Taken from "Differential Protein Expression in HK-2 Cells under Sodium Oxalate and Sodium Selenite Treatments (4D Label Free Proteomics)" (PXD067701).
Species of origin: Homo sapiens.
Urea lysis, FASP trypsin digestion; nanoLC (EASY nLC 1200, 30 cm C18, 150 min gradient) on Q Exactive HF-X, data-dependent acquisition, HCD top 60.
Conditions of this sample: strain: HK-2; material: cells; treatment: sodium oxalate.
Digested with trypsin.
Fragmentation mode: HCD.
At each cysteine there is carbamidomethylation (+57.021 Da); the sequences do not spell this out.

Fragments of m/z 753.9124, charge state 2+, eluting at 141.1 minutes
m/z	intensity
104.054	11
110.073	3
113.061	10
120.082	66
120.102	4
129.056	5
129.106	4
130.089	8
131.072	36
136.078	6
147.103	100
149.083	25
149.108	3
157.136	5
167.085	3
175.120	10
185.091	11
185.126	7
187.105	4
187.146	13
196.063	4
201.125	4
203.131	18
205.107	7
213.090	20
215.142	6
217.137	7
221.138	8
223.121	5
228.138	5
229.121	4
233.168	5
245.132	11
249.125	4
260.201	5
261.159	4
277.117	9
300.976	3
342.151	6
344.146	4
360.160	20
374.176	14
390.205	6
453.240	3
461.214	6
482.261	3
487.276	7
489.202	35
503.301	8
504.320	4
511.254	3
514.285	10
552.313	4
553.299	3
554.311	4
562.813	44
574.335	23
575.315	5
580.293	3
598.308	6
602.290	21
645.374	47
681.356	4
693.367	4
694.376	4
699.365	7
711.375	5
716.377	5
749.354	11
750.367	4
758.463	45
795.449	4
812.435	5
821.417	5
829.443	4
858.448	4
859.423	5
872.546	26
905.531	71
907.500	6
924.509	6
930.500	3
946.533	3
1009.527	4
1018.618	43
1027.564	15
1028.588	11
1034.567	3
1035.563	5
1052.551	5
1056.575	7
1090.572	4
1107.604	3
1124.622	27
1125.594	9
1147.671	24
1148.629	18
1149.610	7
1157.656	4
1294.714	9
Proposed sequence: DPFELFIAATNIR [0.99]
Monoisotopic mass: 1505.7878 Da
Precursor error: +14.9 ppm
Cleavages seen: 9 of 12
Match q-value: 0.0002
Protein match: RNA cytidine acetyltransferase (NAT10, Q9H0A0)
Precursor neutral mass: 1505.810 Da
Cleavage: one end was not made by the enzyme
Assignments: 120.082: immonium F, 175.120: y1, 185.091: a2, 213.090: b2, 342.151: b3-H2O, 360.160: b3, 374.176: int. PFE, 390.205: int. FEL, 489.202: b4, 503.301: y4, 574.335: y5, 602.290: b5, 645.374: y6, 749.354: b6, 758.463: y7, 905.531: y8, 1018.618: y9, 1147.671: y10, 1294.714: y11